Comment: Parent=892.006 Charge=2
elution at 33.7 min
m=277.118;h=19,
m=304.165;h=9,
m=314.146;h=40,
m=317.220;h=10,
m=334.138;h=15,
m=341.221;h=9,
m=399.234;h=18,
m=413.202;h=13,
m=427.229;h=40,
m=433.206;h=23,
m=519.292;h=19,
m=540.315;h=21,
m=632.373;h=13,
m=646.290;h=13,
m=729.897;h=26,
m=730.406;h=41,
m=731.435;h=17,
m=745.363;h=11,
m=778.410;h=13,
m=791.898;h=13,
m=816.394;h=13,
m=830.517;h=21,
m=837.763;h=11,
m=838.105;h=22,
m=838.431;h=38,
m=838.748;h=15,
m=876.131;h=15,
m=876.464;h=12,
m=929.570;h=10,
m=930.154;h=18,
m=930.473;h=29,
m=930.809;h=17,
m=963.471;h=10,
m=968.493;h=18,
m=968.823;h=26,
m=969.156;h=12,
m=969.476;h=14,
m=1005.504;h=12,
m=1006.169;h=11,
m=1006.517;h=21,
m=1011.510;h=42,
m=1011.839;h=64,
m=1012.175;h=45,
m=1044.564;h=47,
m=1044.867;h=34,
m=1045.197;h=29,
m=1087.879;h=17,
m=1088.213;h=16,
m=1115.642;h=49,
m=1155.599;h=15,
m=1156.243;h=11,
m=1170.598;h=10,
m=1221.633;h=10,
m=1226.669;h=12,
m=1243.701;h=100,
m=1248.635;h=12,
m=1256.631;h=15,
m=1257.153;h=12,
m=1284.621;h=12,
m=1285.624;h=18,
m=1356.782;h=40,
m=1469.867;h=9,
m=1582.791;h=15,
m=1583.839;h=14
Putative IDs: {"AQNLIQADVVVISSAVR": "secure"}
Elemental formula: C77H135N23O25 | Calculated monoisotopic mass: 1781.9999 Da | Intensity explained: 30% | Bonds covered: 9 of 16 | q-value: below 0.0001 | Organism: Myxococcus xanthus | Measured neutral mass: 1781.997 Da | Residues whose order the peaks leave open: A1-N3, A7-D8, S13-R17
Marked peaks: {"y5": 519.292, "y6 +I": 632.373, "y7 +V": 731.435, "y8 +V": 830.517, "y9 +V": 929.570, "y11 +AD": 1115.642, "y12 +Q": 1243.701, "y13 +I": 1356.782, "y14 +L": 1469.867, "b3 +AQN": 314.146, "b4 +L": 427.229, "b5 +I": 540.315, "y12-NH3": 1226.669, "a4": 399.234, "int NLI": 341.221}
Likely co-fragmented peptide: VDTGC(+57.02)IVAFQPTVDYDIQM(+15.99)VSGIK, 3+, precursor 891.44. Ions: y3 317.220, b6 646.290, y7 778.410, b8 816.394, y9 1006.517, y11 1284.621

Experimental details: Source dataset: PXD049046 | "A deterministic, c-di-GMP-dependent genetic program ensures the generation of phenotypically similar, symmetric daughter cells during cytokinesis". The sample was taken from Myxococcus xanthus. Experimental condition: material: cells; treatment: biotin 100 µM and cephalexin 35 µg/ml; time: 4 h; medium: 1% CTT liquid medium; extract: streptavidin enrichment of biotinylated proteins, on-bead tryptic digest. Protease: trypsin. The peptide ions were fragmented by HCD; the mass spectrometer was Orbitrap Exploris 480.